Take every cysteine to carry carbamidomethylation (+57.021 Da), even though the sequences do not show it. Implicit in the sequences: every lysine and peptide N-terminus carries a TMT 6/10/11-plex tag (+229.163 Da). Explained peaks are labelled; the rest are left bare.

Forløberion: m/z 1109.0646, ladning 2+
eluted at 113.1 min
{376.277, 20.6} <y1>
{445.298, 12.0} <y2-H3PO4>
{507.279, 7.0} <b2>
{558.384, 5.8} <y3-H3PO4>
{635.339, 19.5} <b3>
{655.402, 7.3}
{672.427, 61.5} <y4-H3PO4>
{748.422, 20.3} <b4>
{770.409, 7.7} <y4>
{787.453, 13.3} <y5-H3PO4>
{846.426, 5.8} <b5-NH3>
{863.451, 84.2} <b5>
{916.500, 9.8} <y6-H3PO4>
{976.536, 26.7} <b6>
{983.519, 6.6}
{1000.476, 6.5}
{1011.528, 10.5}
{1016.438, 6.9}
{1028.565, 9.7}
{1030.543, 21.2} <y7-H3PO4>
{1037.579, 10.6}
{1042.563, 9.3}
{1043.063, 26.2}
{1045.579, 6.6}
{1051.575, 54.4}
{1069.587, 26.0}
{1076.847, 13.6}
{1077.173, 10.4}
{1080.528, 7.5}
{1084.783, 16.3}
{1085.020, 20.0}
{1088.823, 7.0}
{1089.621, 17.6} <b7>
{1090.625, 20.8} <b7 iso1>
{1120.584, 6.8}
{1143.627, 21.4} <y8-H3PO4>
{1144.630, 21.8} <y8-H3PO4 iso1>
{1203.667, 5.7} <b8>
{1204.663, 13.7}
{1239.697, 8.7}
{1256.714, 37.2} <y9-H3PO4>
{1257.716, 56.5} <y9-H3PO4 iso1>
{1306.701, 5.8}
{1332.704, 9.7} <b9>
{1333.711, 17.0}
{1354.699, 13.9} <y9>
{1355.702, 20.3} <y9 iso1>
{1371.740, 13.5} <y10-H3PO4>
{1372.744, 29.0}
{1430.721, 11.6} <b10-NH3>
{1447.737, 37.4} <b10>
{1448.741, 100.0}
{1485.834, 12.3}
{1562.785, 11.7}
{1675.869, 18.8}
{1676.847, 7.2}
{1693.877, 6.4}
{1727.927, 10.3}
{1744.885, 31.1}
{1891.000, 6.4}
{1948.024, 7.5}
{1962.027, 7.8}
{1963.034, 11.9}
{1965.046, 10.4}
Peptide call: YNQIDILNEDNLS[Phospho]K
Assignment confidence: high
Molecular formula: C88[13C]8H156N21[15N]2O34P | Theoretical neutral mass: 2216.1132 Da | Precursor error: +0.7 ppm | Share of listed intensity explained: 51% | Bonds covered: 10 of 13 | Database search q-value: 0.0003 | Source protein: Uncharacterized protein (PF3D7_1435600, Q8ILA8) | Precursor neutral mass: 2216.115 Da | Residues the ladder does not order: Y1-N2, N11-S13

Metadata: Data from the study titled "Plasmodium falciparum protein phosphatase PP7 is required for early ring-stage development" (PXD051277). The sample originates from Plasmodium falciparum 3D7. The sample: strain: 3D7 DiCre PP7-HA:loxP; material: schizonts (saponin-lysed parasite pellet); medium: RPMI 1640 with Albumax II in human erythrocytes; extract: SMOAC phosphopeptide enrichment, basic reversed-phase fractionation; tmt channels: vehicle (DMSO) vs rapamycin-induced PP7 disruption, 5 each; fraction: fraction 4. Enzymatic digestion was performed using trypsin. Instrument used: Orbitrap Eclipse. Fragmentation used: CID.